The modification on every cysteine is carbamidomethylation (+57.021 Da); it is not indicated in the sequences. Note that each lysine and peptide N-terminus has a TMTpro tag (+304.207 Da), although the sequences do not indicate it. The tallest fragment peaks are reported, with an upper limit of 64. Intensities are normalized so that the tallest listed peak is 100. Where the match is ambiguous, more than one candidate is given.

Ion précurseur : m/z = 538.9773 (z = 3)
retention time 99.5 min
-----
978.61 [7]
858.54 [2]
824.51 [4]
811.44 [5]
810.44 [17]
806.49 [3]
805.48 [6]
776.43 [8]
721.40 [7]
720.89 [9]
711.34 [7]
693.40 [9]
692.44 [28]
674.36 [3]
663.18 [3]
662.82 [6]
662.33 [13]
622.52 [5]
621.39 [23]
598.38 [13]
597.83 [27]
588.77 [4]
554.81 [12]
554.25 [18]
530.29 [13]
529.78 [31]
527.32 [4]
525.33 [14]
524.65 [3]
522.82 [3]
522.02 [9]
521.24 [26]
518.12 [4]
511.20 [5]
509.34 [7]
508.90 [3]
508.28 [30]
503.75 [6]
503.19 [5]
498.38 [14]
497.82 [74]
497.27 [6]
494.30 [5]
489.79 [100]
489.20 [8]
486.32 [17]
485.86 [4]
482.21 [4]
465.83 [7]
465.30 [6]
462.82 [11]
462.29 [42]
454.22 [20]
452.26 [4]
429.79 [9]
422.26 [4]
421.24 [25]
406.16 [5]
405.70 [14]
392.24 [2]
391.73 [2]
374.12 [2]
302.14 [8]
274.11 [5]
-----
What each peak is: 274.11 [y2]; 392.24 [b1]; 405.70 [b5^2]; 421.24 [y3]; 422.26 [y3 13C]; 462.29 [b6^2]; 497.82 [b7^2]; 508.28 [y4]; 554.25 [b8^2]; 597.83 [b9^2]; 621.39 [y5]; 622.52 [y5 13C]; 662.33 [b10-H2O^2]; 674.36 [y6-H2O]; 692.44 [y6]; 711.34 [b4]; 720.89 [b11^2]; 805.48 [y7]; 806.49 [y7 13C]; 810.44 [b5]; 811.44 [b5 13C]
Shortlist:
1. SGFDVIALSFVR [confident]
Molecular formula: C69[13C]7H120N16[15N]2O20; Calculated mass: 1613.9102 Da; Mass error: -0.1 ppm; Bond coverage: 9 of 11; Source protein: Pyruvate kinase (KY5_1972c, A0A291Q5B4); Residues: 183-194; Protein's organism: Streptomyces formicae; Neutral mass: 1613.910 Da; Residues the ladder does not order: G2-D4

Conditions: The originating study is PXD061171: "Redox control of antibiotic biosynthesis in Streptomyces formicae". Organism(s): Streptomyces formicae. Conditions of this sample: material: whole-cell biomass; medium: SFM agar; time: 5 days growth. Enzymatic digestion was performed using trypsin. Fragmentation was carried out by CID, with Orbitrap Eclipse as the instrument. Fragment tolerance: 0.5 m/z.